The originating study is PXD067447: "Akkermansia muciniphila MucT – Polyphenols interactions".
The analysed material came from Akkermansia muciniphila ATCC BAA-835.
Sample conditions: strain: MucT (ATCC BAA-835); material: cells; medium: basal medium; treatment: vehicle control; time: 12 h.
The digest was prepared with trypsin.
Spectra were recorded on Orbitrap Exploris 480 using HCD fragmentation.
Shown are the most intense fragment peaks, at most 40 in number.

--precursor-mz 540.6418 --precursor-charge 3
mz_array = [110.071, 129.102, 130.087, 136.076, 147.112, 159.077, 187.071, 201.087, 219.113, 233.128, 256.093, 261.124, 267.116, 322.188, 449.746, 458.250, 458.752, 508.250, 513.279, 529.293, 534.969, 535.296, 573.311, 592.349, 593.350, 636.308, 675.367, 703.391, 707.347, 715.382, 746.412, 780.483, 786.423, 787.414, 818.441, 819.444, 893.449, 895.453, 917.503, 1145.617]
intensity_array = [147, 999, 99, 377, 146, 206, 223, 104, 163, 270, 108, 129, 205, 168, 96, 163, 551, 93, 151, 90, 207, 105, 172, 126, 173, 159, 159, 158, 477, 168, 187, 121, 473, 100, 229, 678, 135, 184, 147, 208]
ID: KFAKPMTLNQWKK (confidence 90%)
Modified residues: none | Molecular formula: C76H122N20O17S | Theoretical neutral mass: 1618.9018 Da | Matched intensity: 33% | Bond coverage: 4 of 12 | Source protein: PDZ domain-containing protein (Amuc_2107, B2UPN8) | Location: 331-343 | Species: Akkermansia muciniphila | Neutral mass: 1618.904 Da | Order not shown by the fragments: F2-K4, P5-M6, T7-K12
Assignments:
147.112,y1
917.503,y7
1145.617,y9
573.311,y9^2
746.412,y12^2
703.391,b6
129.102,y1-18
130.087,y1-17
786.423,b7-18
787.414,b7-17
534.969,p-17^3